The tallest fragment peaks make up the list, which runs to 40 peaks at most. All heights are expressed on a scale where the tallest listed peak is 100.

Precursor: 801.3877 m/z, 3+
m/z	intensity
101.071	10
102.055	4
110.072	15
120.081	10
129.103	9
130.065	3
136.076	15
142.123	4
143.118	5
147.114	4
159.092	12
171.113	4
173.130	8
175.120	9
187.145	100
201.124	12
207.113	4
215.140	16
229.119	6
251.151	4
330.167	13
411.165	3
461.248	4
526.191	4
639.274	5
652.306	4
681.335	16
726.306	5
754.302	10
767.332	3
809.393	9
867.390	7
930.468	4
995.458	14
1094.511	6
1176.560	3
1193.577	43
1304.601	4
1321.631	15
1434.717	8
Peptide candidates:
  TIDLDSGEHLQPTWQGYGQTR (almost certain, 99%)
Theoretical neutral mass: 2401.1299 Da
Error: +4.7 ppm
Cleavages seen: 9 of 20
Peak annotations:
101.071	10	imm(Q)
102.055	4	imm(E)
110.072	15	imm(H)
120.081	10	?
129.103	9	?
130.065	3	?
136.076	15	imm(Y)
142.123	4	?
143.118	5	?
147.114	4	?
159.092	12	imm(W)
171.113	4	?
173.130	8	?
175.120	9	y1
187.145	100	a2
201.124	12	ID-CO internal
207.113	4	?
215.140	16	b2
229.119	6	ID internal
251.151	4	HL internal
330.167	13	b3
411.165	3	SGEH internal
461.248	4	y4
526.191	4	?
639.274	5	?
652.306	4	?
681.335	16	y6
726.306	5	?
754.302	10	?
767.332	3	?
809.393	9	y7
867.390	7	?
930.468	4	?
995.458	14	?
1094.511	6	y19++
1176.560	3	?
1193.577	43	y10
1304.601	4	y11-NH3
1321.631	15	y11
1434.717	8	y12

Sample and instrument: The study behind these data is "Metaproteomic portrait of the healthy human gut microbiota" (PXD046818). Re-analysis of ten public label-free fecal metaproteomics datasets from healthy adults across several countries, aiming to define core and variable gut microbial functions and taxon contributions to metabolic pathways. Results are rank-based or averaged across datasets because preparation and analytical methods differ. Fecal samples from existing datasets; LC-MS/MS data-dependent label-free acquisition on Orbitrap instruments, no subcellular or offline peptide fractionation; preparation per original studies. Recorded for this sample: organism: human gut metagenome; material: feces; clinical group: healthy. The digesting enzyme was trypsin. MS/MS on orbitrap, fragmentation by HCD.